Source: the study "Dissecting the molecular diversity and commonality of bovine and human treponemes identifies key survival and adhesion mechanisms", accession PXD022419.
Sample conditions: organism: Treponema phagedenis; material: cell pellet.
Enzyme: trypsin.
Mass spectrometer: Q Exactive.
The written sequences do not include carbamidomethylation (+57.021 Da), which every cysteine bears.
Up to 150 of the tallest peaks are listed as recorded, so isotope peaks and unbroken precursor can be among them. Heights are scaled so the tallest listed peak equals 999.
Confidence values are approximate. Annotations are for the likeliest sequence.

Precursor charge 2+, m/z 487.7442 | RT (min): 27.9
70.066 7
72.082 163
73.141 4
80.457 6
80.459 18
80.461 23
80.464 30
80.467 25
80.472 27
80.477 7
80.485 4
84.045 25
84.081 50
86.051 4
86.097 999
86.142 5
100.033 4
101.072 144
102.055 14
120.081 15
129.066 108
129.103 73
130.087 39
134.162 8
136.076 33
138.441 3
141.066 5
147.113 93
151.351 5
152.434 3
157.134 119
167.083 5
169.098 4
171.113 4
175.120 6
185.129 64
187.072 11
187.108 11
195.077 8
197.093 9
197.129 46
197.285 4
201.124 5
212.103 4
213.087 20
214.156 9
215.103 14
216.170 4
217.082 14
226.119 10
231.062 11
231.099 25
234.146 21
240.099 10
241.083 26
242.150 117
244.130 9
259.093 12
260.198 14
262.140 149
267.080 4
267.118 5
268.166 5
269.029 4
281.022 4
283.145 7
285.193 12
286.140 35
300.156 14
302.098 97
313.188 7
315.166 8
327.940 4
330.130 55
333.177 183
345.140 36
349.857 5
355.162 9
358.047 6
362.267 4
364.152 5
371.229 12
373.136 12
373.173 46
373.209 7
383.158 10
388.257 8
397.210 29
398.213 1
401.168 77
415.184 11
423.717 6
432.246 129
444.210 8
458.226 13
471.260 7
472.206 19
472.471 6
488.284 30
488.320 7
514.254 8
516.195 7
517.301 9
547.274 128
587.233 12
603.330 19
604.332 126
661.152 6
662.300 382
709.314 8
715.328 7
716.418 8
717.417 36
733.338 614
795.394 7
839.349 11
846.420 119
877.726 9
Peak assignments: 147.113 is y1 +K | 262.140 is y2 +D | 333.177 is y3 +A | 432.246 is y4 +V | 547.274 is y5 +D | 662.300 is y6 +D | 733.338 is y7 +A | 846.420 is y8 +L | 423.717 is y8(2+) | 129.066 is b2 +GA | 242.150 is b3 +L | 313.188 is b4 +A | 129.103 is y1-H2O | 130.087 is y1-NH3 | 244.130 is y2-H2O | 315.166 is y3-H2O | 715.328 is y7-H2O | 101.072 is a2 | 214.156 is a3 | 285.193 is a4 | 157.134 is int. AL-CO | 171.113 is int. VA | 185.129 is int. AL | 187.072 is int. AD | 187.108 is int. DV-CO | 215.103 is int. DV | 231.062 is int. DD | 286.140 is int. DVA | 300.156 is int. LAD | 302.098 is int. ADD | 330.130 is int. DDV | 401.168 is int. ADDV | 415.184 is int. LADD | 72.082 is imm V | 84.081 is imm K-NH3 | 86.097 is imm L/I
Sequence: GALADDVADK
Confidence: 99%
Also possible: none
Formula: C40H67N11O17 | Mass error: +2.3 ppm | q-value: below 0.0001 | Protein match: Uncharacterized protein (FUT82_10540, A0A0B7GX27) | Location: 145-154 | Observed mass: 973.474 Da